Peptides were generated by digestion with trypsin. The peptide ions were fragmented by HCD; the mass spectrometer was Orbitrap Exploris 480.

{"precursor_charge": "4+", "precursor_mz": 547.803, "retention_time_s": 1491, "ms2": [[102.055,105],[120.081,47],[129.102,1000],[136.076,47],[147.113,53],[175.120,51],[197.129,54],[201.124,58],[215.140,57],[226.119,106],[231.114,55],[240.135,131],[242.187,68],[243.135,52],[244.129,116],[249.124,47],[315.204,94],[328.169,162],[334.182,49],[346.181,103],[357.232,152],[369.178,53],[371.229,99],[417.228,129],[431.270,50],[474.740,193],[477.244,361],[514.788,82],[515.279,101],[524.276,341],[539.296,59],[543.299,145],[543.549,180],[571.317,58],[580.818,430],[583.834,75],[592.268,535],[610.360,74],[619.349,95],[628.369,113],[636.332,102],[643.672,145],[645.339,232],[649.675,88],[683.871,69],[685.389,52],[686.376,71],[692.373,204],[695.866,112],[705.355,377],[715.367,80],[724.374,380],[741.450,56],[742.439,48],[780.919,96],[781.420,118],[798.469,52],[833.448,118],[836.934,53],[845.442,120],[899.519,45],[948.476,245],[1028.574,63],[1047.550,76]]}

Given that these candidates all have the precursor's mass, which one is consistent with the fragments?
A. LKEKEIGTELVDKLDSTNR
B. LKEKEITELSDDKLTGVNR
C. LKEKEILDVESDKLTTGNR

Option: A; peptide: LKEKEIGTELVDKLDSTNR. Looking at matched b and y ions, we get 26 for A, 10 for B and 11 for C.

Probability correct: 99%
Fragment assignments:
mz,ion
102.055,imm. E
175.120,y1
215.140,internal EI-CO
242.187,b2
243.135,internal EI
244.129,internal DK
371.229,b3
417.228,y7²⁺
474.740,y8²⁺
477.244,y4
514.788,b9²⁺
524.276,y9²⁺
543.299,parent-H2O⁴⁺
543.549,parent-NH3⁴⁺
580.818,y10²⁺
592.268,y5
610.360,b5-H2O
628.369,b5
636.332,y11-H2O²⁺
645.339,y11²⁺
649.675,y17³⁺
692.373,y18³⁺
695.866,y12²⁺
705.355,y6
715.367,y13-H2O²⁺
724.374,y13²⁺
741.450,b6
780.919,y14²⁺
781.420,y14²⁺+i
798.469,b7
833.448,y7
836.934,y15-NH3²⁺
845.442,y15²⁺
899.519,b8
948.476,y8
1028.574,b9
1047.550,y9